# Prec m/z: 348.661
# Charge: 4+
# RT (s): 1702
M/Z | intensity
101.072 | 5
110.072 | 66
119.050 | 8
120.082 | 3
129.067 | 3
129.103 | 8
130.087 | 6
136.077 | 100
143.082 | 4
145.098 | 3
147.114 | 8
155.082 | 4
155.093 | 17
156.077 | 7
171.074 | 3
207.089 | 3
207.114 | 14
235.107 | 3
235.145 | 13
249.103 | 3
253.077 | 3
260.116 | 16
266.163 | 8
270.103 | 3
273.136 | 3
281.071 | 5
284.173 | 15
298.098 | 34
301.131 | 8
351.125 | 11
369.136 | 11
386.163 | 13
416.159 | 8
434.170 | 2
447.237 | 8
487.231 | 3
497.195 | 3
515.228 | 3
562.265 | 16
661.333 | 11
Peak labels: immonium Q 101.072, immonium H 110.072, y1-H2O 129.103, y1-NH3 130.087, immonium Y 136.077, y1 147.114, internal-AY-CO 207.114, internal-AY 235.107, b4++ 249.103, y2-H2O 266.163, a2 270.103, internal-YH-CO 273.136, y2 284.173, b2 298.098, internal-YH 301.131, b3-H2O 351.125, b3 369.136, internal-DYH 416.159, y3 447.237, b4 497.195, internal-VDYH 515.228, y4 562.265, y5 661.333
Putative IDs: {"HC[+57.0215]AQAYVDYHK": 0.99}
Chemical formula: C61H86N18O18S
Matched intensity: 77%
Precursor neutral mass: 1390.615 Da

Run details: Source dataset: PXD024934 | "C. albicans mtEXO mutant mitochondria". The analysed material came from Candida albicans. Sample details: material: isolated mitochondria; extract: FASP trypsin digest. The digesting enzyme was trypsin. Acquisition details: instrument LTQ Orbitrap Elite, fragmentation HCD.